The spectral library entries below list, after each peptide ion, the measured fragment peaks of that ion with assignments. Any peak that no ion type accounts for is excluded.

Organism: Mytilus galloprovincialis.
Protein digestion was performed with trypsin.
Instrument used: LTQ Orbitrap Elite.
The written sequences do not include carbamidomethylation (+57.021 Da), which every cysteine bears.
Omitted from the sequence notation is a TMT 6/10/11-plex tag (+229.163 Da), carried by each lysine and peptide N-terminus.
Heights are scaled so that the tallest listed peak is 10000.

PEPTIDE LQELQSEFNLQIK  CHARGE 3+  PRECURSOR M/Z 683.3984
120.081/4329 = imm. F
230.170/7961 = cleaved tag
343.255/2112 = b1
376.275/6020 = y1
471.314/2409 = b2
489.360/5932 = y2
572.360/2537 = a3
600.356/10000 = b3
617.418/3457 = y3
713.441/7334 = b4
841.500/3923 = b5
910.520/1700 = b6-H2O
928.528/1615 = b6
Estimated confidence: very high